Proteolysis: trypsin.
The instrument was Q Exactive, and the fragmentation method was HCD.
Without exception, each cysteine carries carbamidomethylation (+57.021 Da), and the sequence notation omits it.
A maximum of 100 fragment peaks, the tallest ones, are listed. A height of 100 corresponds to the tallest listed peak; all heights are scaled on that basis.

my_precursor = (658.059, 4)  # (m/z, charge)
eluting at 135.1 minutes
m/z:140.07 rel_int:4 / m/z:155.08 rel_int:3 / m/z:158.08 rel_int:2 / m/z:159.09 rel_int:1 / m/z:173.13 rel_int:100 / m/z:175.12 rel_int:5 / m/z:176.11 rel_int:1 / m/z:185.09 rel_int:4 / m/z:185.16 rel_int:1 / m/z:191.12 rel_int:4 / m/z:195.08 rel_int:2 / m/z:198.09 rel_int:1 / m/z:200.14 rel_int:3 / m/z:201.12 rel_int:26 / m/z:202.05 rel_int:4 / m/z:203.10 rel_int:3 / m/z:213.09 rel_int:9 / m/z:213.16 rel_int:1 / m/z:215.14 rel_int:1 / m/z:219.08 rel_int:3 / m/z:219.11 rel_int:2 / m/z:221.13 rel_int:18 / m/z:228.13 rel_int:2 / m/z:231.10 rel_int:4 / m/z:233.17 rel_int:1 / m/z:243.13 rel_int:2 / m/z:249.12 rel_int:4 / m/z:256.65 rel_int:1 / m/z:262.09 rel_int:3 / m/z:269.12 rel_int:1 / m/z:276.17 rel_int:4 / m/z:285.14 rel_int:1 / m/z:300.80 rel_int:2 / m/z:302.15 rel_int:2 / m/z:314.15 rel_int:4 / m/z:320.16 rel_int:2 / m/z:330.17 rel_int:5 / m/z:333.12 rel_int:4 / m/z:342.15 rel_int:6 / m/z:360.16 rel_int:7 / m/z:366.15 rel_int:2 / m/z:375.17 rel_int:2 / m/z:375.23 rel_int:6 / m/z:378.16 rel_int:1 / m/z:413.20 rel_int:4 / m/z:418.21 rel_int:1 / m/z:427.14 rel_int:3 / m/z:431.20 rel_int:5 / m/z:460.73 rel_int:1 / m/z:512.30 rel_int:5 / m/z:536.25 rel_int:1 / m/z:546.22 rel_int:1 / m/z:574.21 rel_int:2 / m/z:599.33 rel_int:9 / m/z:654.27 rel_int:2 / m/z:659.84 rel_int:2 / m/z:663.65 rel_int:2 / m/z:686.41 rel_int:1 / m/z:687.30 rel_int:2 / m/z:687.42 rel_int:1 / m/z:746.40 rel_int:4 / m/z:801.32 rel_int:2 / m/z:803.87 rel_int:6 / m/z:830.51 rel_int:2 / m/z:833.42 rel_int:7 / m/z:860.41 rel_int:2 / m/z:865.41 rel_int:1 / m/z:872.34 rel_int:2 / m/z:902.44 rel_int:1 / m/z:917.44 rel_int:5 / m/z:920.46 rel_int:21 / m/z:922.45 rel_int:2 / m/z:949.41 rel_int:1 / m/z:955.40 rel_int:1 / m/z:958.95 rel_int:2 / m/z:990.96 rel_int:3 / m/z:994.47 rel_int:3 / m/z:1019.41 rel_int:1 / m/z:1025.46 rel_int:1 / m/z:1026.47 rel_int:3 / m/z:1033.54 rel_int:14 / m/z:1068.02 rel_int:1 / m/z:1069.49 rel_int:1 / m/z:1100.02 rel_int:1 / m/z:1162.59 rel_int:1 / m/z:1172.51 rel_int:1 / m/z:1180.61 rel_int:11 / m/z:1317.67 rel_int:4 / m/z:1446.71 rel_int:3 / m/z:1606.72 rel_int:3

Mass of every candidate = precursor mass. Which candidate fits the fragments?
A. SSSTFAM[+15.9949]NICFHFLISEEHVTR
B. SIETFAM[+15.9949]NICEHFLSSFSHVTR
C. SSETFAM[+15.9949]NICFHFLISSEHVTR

Best fit: B
Counting the matched b and y ions gives 6 for A, 24 for B and 5 for C.

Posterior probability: 99%
Peaks accounted for: 175.12 -> y1, 276.17 -> y2, 375.23 -> y3, 512.30 -> y4, 256.65 -> y4(2+), 599.33 -> y5, 746.40 -> y6, 833.42 -> y7, 920.46 -> y8, 460.73 -> y8(2+), 1033.54 -> y9, 1180.61 -> y10, 1317.67 -> y11, 1446.71 -> y12, 1606.72 -> y13, 803.87 -> y13(2+), 536.25 -> y13(3+), 860.41 -> y14(2+), 917.44 -> y15(2+), 990.96 -> y16(2+), 1026.47 -> y17(2+), 1100.02 -> y18(2+), 201.12 -> b2, 330.17 -> b3, 902.44 -> y8-H2O, 1162.59 -> y10-H2O, 958.95 -> y16-CH4SO(2+), 994.47 -> y17-CH4SO(2+), 413.20 -> b4-H2O, 173.13 -> a2, 191.12 -> int(FA-CO), 200.14 -> int(NI-CO), 203.10 -> int(ET-CO), 213.09 -> int(ET-H2O), 215.14 -> int(IE-CO), 219.08 -> int(AM[+15.9949]), 219.11 -> int(FA), 221.13 -> int(TF-CO), 228.13 -> int(NI), 231.10 -> int(ET), 243.13 -> int(IE), 249.12 -> int(TF), 262.09 -> int(M[+15.9949]N), 285.14 -> int(HF), 302.15 -> int(TFA-H2O), 320.16 -> int(TFA), 333.12 -> int(AM[+15.9949]N), 360.16 -> int(ETF-H2O), 366.15 -> int(FAM[+15.9949]), 375.17 -> int(M[+15.9949]NI), 378.16 -> int(ETF), 427.14 -> int(CEH), 574.21 -> int(CEHF)